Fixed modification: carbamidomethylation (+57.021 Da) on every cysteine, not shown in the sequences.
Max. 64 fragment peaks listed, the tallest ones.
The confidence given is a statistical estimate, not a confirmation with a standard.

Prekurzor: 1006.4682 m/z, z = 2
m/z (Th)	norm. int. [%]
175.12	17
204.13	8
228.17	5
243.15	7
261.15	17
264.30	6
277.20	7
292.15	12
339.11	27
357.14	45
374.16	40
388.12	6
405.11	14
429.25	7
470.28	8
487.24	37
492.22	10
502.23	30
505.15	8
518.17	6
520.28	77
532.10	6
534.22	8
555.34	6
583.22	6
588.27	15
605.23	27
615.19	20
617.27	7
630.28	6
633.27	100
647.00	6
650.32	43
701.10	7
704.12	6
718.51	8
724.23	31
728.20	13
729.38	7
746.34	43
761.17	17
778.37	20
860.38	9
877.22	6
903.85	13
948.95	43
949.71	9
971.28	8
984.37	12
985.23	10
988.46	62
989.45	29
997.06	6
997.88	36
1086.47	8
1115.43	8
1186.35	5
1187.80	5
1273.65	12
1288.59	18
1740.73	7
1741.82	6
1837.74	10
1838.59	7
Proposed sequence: DRYSSDTTPLLNGSSQDR [very high]
Matched intensity: 25%
Bond coverage: 6 of 17
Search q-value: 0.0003
Source protein: Golgi SNAP receptor complex member 1 (GOSR1, O95249)
Position in protein: 48-65
Protein's organism: Homo sapiens
Precursor neutral mass: 2010.922 Da
Matched peaks: 175.12 (y1), 487.24 (y4-H2O), 505.15 (y4 or b4-NH3), 724.23 (b6), 746.34 (y14(2+) or y7-NH3), 948.95 (y17(2+)), 971.28 (y9-H2O), 997.88 (prec-H2O(2+)), 1086.47 (y10), 1187.80 (y11), 1288.59 (y12), 1740.73 (y16), 1741.82 (y16+i), 1837.74 (b17), 1838.59 (b17+i)

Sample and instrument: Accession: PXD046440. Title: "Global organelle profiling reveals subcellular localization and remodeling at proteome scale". Species listed for the study: Homo sapiens and Human coronavirus OC43. The study maps the subcellular location of human proteins by immuno-capture of organelles and subcellular structures from HEK293 cells carrying CRISPR-introduced endogenous tags, followed by mass spectrometry. It also profiles how protein localization changes after infection with coronavirus OC43. A centrifugation-based nuclear/organelle/cytosol fractionation complements the immunoprecipitations. Sample details: strain: HEK293; material: cells. Proteins were digested with trypsin. Instrument: Orbitrap Fusion Lumos (fragmentation by HCD). Expect fragment mass errors of up to 0.5 m/z.